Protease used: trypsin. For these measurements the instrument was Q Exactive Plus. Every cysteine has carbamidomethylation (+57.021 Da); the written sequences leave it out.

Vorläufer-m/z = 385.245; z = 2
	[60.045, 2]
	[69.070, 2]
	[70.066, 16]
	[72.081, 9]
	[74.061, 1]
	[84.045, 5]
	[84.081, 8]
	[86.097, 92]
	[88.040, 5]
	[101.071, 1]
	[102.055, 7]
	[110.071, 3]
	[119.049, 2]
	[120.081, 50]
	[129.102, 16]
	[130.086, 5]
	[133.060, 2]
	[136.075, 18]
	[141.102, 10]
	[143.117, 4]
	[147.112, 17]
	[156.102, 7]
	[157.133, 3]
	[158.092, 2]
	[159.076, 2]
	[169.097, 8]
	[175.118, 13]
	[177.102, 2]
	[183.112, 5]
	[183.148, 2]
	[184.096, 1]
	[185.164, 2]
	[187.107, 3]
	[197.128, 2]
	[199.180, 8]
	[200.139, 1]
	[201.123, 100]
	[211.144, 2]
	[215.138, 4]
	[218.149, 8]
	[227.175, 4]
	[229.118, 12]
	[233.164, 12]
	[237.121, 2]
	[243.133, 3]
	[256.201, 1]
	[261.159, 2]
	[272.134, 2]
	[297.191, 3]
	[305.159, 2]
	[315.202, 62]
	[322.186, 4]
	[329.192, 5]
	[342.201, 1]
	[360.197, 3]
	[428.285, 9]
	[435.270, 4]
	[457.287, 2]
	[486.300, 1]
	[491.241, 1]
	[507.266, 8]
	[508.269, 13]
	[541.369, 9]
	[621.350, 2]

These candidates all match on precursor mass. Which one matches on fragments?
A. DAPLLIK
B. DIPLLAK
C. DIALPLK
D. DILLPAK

Selected: D, DILLPAK.

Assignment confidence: confident
Assigned peaks: 201.123 = a2; 86.097 = imm. L/I; 315.202 = y3; 147.112 = y1; 129.102 = y1-H2O; 70.066 = imm. P; 229.118 = b2; 141.102 = internal PA-CO; 428.285 = y4; 541.369 = y5; 84.081 = imm. K-NH3; 199.180 = internal IL-CO; 169.097 = internal PA; 218.149 = y2; 88.040 = a1; 130.086 = y1-NH3; 227.175 = internal IL; 297.191 = y3-H2O; 211.144 = internal LP; 183.148 = internal LP-CO; 200.139 = y2-H2O; 342.201 = b3